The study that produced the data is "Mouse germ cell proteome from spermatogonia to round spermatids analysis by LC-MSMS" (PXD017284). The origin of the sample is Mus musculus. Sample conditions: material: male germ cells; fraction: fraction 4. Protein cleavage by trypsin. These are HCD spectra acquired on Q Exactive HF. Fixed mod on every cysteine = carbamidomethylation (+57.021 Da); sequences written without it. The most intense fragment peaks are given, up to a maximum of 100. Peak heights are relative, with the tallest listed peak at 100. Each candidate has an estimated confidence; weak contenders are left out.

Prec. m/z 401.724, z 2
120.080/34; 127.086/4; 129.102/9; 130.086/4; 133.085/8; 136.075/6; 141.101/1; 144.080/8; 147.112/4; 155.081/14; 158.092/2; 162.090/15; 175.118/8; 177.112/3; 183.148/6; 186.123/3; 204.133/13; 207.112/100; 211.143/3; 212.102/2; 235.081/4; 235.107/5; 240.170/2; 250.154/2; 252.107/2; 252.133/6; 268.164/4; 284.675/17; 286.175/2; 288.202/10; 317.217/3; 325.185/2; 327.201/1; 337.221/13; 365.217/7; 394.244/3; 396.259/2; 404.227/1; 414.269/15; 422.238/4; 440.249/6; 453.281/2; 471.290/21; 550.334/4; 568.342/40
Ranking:
#1 SFPGPLGK | very high, 99%
Chemical formula: C38H59N9O10
Calculated mass: 801.4385 Da
Bond coverage: 6 of 7
Source protein: Protein transport protein Sec16A (Sec16a, E9QAT4)
Protein positions: 1511-1518
Precursor neutral mass: 801.433 Da
Order not fixed by the main ion series: S1-F2
Peak annotations: 120.080 = F immonium, 127.086 = internal-PG-CO, 129.102 = y1-H2O, 130.086 = y1-NH3, 147.112 = y1, 155.081 = internal-PG, 183.148 = internal-PL-CO, 186.123 = y2-H2O, 204.133 = y2, 207.112 = a2, 211.143 = internal-PL, 235.107 = b2, 252.133 = internal-PGP, 268.164 = internal-GPL, 284.675 = y6++, 317.217 = y3, 325.185 = internal-GPLG, 365.217 = internal-PGPL, 396.259 = y4-H2O, 414.269 = y4, 422.238 = internal-PGPLG, 471.290 = y5, 568.342 = y6